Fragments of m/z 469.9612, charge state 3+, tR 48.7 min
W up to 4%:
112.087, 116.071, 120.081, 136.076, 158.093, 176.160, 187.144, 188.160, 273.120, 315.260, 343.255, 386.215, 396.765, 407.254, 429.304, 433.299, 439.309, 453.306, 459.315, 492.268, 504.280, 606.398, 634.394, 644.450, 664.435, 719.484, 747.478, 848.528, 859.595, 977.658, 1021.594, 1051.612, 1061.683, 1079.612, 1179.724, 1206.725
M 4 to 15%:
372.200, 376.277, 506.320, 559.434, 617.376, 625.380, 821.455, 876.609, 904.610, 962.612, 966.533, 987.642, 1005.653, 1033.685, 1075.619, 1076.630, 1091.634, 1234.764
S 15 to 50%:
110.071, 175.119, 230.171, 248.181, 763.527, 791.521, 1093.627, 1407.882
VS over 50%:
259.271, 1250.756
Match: [TMT6plex]-K[TMT6plex]GFITIDR
How sure: 99%
Molecular formula: C59[13C]8H112N14[15N]2O16
Backbone bonds with an ion: 6 of 7
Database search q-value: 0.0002
Source protein: Probable transcriptional regulatory protein YrbC (yrbC, P94447)
Observed mass: 1406.862 Da
Residues whose order the peaks leave open: I6-D7
Peak identities:
y1: 175.119
y4: 504.280
y7: 821.455
b2: 644.450
b3: 791.521
b4: 904.610
b5: 1005.653
y1-NH3: 158.093
y2-NH3: 273.120
b5-H2O: 987.642
a1: 559.434
a3: 763.527
a4: 876.609
a5: 977.658
precursor: 1407.882
imm. R-NH3: 112.087
imm. F: 120.081
tag ion: 230.171

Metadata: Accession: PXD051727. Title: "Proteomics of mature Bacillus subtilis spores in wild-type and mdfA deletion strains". The biological source of the sample is Bacillus subtilis PY79. Conditions of this sample: strain: PY79; material: mature spores; extract: high pH reversed-phase peptide fraction; fraction: 7. Proteins were subjected to digestion with trypsin. These spectra were measured on Orbitrap Fusion.